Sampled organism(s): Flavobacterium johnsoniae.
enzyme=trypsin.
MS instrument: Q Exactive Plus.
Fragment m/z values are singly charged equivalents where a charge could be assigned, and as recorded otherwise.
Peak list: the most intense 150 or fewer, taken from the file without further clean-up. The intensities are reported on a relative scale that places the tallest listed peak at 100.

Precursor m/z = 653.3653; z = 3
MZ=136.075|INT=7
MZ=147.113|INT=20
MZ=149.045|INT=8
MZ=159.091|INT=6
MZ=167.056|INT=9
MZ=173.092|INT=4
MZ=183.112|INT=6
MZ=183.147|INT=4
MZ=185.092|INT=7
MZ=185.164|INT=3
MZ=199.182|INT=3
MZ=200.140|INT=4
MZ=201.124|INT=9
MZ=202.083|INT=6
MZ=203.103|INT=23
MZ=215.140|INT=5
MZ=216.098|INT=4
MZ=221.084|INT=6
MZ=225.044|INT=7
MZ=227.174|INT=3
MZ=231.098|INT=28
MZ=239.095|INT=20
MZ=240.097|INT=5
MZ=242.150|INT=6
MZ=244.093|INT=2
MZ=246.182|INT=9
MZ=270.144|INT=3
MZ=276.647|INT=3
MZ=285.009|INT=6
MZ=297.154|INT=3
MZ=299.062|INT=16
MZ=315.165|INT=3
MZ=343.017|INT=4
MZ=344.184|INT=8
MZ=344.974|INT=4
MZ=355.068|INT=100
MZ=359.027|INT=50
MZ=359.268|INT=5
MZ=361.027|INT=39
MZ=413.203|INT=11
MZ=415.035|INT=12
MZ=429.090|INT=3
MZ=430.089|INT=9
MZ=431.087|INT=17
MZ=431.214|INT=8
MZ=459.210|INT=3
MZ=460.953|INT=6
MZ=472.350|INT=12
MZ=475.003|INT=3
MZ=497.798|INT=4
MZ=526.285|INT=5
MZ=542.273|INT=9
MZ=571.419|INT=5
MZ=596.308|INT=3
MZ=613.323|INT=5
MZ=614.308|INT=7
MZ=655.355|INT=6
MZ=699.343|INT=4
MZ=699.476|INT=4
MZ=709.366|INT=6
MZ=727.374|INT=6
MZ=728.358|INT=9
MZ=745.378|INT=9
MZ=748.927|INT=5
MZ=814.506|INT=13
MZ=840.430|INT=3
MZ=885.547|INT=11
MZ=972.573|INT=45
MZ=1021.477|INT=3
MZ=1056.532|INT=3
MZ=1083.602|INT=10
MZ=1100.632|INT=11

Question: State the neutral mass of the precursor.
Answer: 1957.074 Da, found by subtracting 1.00728 from the m/z and multiplying the difference by 3.

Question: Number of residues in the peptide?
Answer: A total of 18 residues.

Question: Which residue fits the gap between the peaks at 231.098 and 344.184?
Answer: Taking the difference yields 113.086, in agreement with leucine or isoleucine (L/I), residue mass 113.084.

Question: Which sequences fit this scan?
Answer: TELSISNLQSADQVLLVK
Est. probability: 99%

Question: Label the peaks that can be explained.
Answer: 147.113 y1, 246.182 y2, 359.268 y3, 472.350 y4, 571.419 y5, 699.476 y6, 814.506 y7, 885.547 y8, 972.573 y9, 1100.632 y10, 231.098 b2, 344.184 b3, 431.214 b4, 745.378 b7, 1083.602 y10-NH3, 413.203 b4-H2O, 526.285 b5-H2O, 613.323 b6-H2O, 1056.532 b10-NH3, 203.103 a2, 297.154 internal-ISN-H2O, 315.165 internal-ISN

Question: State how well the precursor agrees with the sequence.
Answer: Compared with the calculated m/z (653.3650), the error amounts to +0.5 ppm.

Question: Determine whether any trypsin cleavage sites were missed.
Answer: No site was missed.